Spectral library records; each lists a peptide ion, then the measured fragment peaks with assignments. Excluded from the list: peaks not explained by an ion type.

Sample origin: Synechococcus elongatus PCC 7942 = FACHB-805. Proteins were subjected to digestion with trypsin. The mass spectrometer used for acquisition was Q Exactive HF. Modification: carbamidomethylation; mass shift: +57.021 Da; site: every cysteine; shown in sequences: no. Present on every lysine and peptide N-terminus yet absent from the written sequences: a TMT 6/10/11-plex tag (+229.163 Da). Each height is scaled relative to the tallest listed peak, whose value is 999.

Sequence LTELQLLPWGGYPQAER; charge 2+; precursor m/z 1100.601
136.076 <126> <Y immonium>
175.119 <384> <y1>
226.119 <150> <internal-PQ>
230.170 <999> <whole tag>
242.150 <139> <internal-LQ>
297.156 <94> <internal-PQA>
315.260 <197> <a1>
343.254 <265> <b1>
355.234 <84> <internal-LQL>
444.302 <135> <b2>
545.349 <90> <a3>
573.345 <404> <b3>
583.283 <125> <y5-17>
600.310 <122> <y5>
686.429 <246> <b4>
786.493 <99> <a5>
814.487 <596> <b5>
877.416 <95> <y8>
927.572 <420> <b6>
1040.656 <233> <b7>
1160.550 <684> <y10>
1273.633 <179> <y11>
1386.719 <153> <y12>
1514.776 <89> <y13>
1627.861 <89> <y14>
1857.950 <85> <y16>
Certainty: 0.99

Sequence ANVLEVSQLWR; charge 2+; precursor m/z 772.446
158.093 <119> <y1-17>
159.092 <113> <W immonium>
175.119 <383> <y1>
230.170 <999> <whole tag>
273.212 <61> <a1>
301.208 <88> <b1>
415.251 <56> <b2>
514.319 <54> <b3>
756.445 <80> <b5>
Certainty: 0.99

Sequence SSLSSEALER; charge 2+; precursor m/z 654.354
112.087 <98> <R-17 immonium>
158.093 <173> <y1-17>
175.119 <999> <y1>
230.170 <600> <whole tag>
287.135 <105> <y2-17>
289.207 <98> <a1>
317.202 <123> <b1>
404.234 <131> <b2>
488.283 <259> <y4>
517.319 <108> <b3>
604.350 <116> <b4>
691.383 <120> <b5>
791.389 <74> <y7>
820.425 <295> <b6>
891.462 <279> <b7>
Certainty: 0.99

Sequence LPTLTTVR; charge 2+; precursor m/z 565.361
112.087 <66> <R-17 immonium>
158.093 <104> <y1-17>
175.119 <438> <y1>
230.170 <999> <whole tag>
257.161 <53> <y2-17>
315.259 <285> <a1>
343.254 <340> <b1>
541.355 <92> <b3>
654.439 <62> <b4>
755.487 <51> <b5>
769.458 <39> <y7-18>
787.467 <408> <y7>
838.524 <40> <b6-18>
856.532 <44> <b6>
Certainty: 0.99